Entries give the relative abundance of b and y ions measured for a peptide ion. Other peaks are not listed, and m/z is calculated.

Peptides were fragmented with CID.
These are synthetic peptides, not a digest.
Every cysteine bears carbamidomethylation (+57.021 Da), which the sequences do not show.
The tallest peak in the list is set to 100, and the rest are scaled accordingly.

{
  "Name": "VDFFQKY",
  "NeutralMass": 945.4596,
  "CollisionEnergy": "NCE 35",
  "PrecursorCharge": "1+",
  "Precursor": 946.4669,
  "peaks": [[732.372,100,"y5"],[637.298,62,"b5"],[765.393,23,"b6"],[362.171,19,"b3"],[509.239,17,"b4"],[310.176,9,"y2"],[585.303,9,"y4"],[438.235,7,"y3"],[847.398,3,"y6"]]
}

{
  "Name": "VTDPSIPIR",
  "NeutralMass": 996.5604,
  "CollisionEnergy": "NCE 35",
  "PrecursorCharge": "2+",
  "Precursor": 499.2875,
  "peaks": [[797.452,100,"y7"],[682.425,96,"y6"],[385.256,56,"y3"],[399.229,56,"y7^2"],[613.319,32,"b6"],[341.716,31,"y6^2"],[201.123,28,"b2"],[316.150,23,"b3"],[413.203,11,"b4"],[585.372,8,"y5"],[898.499,8,"y8"],[449.753,7,"y8^2"],[175.119,2,"y1"],[823.456,2,"b8"]]
}

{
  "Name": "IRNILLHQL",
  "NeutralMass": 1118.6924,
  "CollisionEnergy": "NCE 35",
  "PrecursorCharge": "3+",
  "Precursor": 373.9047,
  "peaks": [[510.303,100,"y4"],[497.319,52,"b4"],[305.705,42,"b5^2"],[249.163,16,"b4^2"],[623.388,15,"y5"],[312.197,9,"y5^2"],[494.806,8,"b8^2"],[384.235,6,"b3"],[397.219,5,"y3"],[255.655,4,"y4^2"],[362.247,3,"b6^2"],[610.404,3,"b5"],[260.160,2,"y2"],[503.811,2,"y8^2"],[430.777,1,"b7^2"]]
}

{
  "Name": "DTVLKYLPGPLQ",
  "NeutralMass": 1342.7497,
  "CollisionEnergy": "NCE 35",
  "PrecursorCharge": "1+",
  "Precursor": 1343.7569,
  "peaks": [[833.477,100,"b7"],[511.287,84,"y5"],[1197.688,56,"b11"],[720.393,33,"b6"],[624.372,30,"y6"],[1228.730,28,"y11"],[915.530,13,"y8"],[987.551,10,"b9"],[1028.614,10,"y9"],[787.435,7,"y7"],[930.529,7,"b8"],[429.234,6,"b4"],[557.329,5,"b5"],[1084.604,4,"b10"],[1127.682,3,"y10"],[414.235,2,"y4"]]
}

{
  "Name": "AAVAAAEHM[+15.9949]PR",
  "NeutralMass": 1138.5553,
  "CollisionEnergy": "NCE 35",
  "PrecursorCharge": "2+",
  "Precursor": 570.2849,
  "peaks": [[499.248,100,"y9^2"],[556.266,100,"y4"],[449.714,95,"y8^2"],[756.346,89,"y6"],[827.383,74,"y7"],[685.309,68,"y5"],[455.261,53,"b6"],[419.207,47,"y3"],[898.420,47,"y8"],[272.172,37,"y2"],[534.766,37,"y10^2"],[721.363,37,"b8"],[868.398,32,"b9"],[313.187,26,"b4"],[384.224,26,"b5"],[414.195,26,"y7^2"],[242.150,21,"b3"],[584.304,16,"b7"],[343.158,11,"y5^2"],[483.229,5,"b10^2"]]
}

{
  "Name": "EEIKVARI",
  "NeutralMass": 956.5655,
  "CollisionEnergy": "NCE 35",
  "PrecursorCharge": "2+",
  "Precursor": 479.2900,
  "peaks": [[350.247,100,"y6^2"],[413.743,98,"b7^2"],[458.309,86,"y4"],[359.240,59,"y3"],[586.404,55,"y5"],[414.769,53,"y7^2"],[699.488,34,"y6"],[259.092,31,"b2"],[293.705,15,"y5^2"],[599.340,11,"b5"],[288.203,8,"y2"],[372.177,8,"b3"],[826.478,8,"b7"],[335.692,4,"b6^2"],[500.271,3,"b4"],[670.377,3,"b6"],[828.530,3,"y7"],[250.639,2,"b4^2"],[229.658,1,"y4^2"]]
}

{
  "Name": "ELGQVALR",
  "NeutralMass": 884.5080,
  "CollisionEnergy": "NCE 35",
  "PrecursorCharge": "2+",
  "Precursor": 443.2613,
  "peaks": [[359.240,100,"y3"],[458.309,70,"y4"],[288.203,45,"y2"],[175.119,38,"y1"],[643.389,22,"y6"],[428.214,20,"b4"],[322.198,14,"y6^2"],[711.404,9,"b7"],[243.134,7,"b2"],[527.282,7,"b5"],[586.367,5,"y5"],[378.740,4,"y7^2"],[293.687,3,"y5^2"],[598.320,3,"b6"],[300.155,2,"b3"],[756.473,1,"y7"]]
}

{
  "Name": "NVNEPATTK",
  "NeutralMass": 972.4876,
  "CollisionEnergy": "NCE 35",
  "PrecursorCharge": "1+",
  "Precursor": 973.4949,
  "peaks": [[517.298,100,"y5"],[760.384,22,"y7"],[457.204,10,"b4"],[726.342,9,"b7"],[827.389,9,"b8"],[349.208,6,"y3"],[625.294,6,"b6"],[646.341,6,"y6"],[554.257,3,"b5"],[859.452,3,"y8"],[328.162,1,"b3"]]
}